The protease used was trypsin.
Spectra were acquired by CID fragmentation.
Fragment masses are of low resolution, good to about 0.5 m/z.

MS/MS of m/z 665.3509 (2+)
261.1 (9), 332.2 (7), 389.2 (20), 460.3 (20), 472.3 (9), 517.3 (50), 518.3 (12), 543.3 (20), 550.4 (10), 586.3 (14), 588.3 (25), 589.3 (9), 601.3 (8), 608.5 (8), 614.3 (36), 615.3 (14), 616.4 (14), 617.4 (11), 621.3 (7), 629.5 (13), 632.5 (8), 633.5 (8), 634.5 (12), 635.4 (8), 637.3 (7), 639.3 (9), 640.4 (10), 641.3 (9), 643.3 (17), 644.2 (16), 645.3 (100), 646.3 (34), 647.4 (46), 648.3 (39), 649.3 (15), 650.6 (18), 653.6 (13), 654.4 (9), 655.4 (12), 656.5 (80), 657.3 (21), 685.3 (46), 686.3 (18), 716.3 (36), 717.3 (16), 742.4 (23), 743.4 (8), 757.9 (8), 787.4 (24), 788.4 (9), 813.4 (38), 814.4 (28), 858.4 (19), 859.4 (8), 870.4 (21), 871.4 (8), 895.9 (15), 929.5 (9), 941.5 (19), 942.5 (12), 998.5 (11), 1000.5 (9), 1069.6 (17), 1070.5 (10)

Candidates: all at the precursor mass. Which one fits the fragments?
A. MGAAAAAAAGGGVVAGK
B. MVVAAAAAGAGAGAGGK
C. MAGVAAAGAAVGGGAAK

B
The matched b and y ions number 5 for A, 23 for B and 4 for C.

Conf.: 99%
Ion assignments: 261.1 y3, 332.2 y4, 389.2 y5, 460.3 y6, 472.3 b5, 517.3 y7, 518.3 y7+i, 543.3 b6, 550.4 y15^2, 586.3 a7, 588.3 y8, 589.3 y8+i, 614.3 b7, 615.3 b7+i, 645.3 y9, 646.3 y9+i, 656.5 prec-H2O^2, 685.3 b8, 686.3 b8+i, 716.3 y10, 717.3 y10+i, 742.4 b9, 743.4 b9+i, 787.4 y11, 788.4 y11+i, 813.4 b10, 858.4 y12, 859.4 y12+i, 870.4 b11, 871.4 b11+i, 929.5 y13, 941.5 b12, 942.5 b12+i, 998.5 b13, 1000.5 y14, 1069.6 b14, 1070.5 b14+i